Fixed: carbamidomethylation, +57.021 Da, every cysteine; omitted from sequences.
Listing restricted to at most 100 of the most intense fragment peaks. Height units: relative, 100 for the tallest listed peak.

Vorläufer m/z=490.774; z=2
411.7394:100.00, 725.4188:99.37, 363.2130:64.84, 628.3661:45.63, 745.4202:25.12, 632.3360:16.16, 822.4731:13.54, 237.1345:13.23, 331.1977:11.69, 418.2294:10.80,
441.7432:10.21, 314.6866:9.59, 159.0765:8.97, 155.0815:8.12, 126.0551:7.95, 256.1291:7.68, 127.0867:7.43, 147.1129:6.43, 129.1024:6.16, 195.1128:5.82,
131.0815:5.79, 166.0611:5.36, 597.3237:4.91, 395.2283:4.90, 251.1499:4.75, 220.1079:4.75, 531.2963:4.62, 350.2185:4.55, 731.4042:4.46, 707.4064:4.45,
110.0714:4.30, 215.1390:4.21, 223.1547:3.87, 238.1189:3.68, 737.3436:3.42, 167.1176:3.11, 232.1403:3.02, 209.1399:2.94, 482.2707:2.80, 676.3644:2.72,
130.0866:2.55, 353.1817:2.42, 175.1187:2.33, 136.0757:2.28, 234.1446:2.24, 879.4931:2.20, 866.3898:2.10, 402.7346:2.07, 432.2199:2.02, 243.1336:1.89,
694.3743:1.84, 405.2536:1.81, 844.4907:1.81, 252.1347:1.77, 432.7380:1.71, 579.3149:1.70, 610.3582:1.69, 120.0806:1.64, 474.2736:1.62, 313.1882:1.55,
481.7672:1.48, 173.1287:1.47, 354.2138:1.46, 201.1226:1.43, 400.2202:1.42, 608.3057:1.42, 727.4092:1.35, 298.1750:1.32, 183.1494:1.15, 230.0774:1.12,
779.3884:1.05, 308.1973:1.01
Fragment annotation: y1 = 147.1129; y2 = 234.1446; y3 = 331.1977; y4 = 418.2294; y6 = 628.3661; y6^2 = 314.6866; y7 = 725.4188; y7^2 = 363.2130; y8 = 822.4731; y8^2 = 411.7394; y9 = 879.4931; b2 = 159.0765; b3 = 256.1291; b4 = 353.1817; y1-H2O = 129.1024; y1-NH3 = 130.0866; y3-H2O = 313.1882; y4-H2O = 400.2202; y6-H2O = 610.3582; y7-H2O = 707.4064; y8-H2O^2 = 402.7346; b3-H2O = 238.1189; b5-H2O = 432.2199; b7-H2O = 632.3360; a2 = 131.0815; precursor-H2O^2 = 481.7672; int GP-CO = 127.0867; int GP = 155.0815; int PP-CO = 167.1176; int IS-CO = 173.1287; int PP = 195.1128; int IS = 201.1226; int GPP = 252.1347; int PIS = 298.1750; int PPI = 308.1973; int PPIS = 395.2283; int PPISPS = 579.3149
Candidate: TGPPPISPSK
Reliability: 99%
Modified residues: none | Chemical formula: C44H73N11O14 | Theoretical neutral mass: 979.5338 Da | Bonds covered: 8 of 9 | Measured neutral mass: 979.533 Da | Order taken from the database: P5-I6

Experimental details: Sample conditions: run type: standard. Note that fragmentation was by HCD. Material: synthetic peptides.